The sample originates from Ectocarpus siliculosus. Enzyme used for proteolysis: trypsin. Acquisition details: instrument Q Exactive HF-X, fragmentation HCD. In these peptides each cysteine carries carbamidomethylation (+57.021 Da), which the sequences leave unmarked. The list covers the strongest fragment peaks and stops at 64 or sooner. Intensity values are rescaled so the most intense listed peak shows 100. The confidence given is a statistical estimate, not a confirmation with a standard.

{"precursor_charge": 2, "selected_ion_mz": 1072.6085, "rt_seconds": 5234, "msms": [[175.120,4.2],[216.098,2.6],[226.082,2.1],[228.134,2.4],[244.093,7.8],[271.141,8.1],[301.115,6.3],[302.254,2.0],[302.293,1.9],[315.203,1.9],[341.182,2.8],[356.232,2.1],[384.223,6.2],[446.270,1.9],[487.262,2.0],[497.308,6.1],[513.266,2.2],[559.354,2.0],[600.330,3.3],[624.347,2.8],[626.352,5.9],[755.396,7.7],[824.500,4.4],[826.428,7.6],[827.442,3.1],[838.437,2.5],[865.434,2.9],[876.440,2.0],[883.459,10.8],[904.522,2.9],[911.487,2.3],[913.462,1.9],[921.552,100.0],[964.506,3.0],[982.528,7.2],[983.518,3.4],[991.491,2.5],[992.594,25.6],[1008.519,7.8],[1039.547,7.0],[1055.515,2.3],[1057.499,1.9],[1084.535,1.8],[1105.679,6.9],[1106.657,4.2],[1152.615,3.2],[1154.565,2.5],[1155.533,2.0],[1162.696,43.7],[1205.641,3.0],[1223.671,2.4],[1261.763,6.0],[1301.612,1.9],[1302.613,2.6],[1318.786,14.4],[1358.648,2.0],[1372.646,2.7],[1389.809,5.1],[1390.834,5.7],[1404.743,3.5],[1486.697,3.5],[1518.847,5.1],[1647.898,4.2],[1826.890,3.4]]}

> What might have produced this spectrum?
AAQLLEEAGVGLAPPPALSAIR, almost certain, 99%

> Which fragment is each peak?
| m/z | ion |
|---|---|
| 175.12 | y1 |
| 228.13 | AGV internal |
| 271.14 | b3 |
| 356.23 | a4 |
| 384.22 | b4 |
| 446.27 | y4 |
| 497.31 | b5 |
| 559.35 | y5 |
| 626.35 | b6 |
| 755.40 | b7 |
| 824.50 | y8 |
| 826.43 | b8 |
| 865.43 | b9-H2O |
| 883.46 | b9 |
| 904.52 | y9-NH3 |
| 921.55 | y9 |
| 964.51 | b10-H2O |
| 982.53 | b10 |
| 992.59 | y10 |
| 1039.55 | b11 |
| 1105.68 | y11 |
| 1152.62 | b12 |
| 1162.70 | y12 |
| 1205.64 | b13-H2O |
| 1223.67 | b13 |
| 1261.76 | y13 |
| 1318.79 | y14 |
| 1389.81 | y15 |
| 1518.85 | y16 |
| 1647.90 | y17 |

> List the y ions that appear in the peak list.
y1, y4, y5, y8, y9, y10, y11, y12, y13, y14, y15, y16 and y17.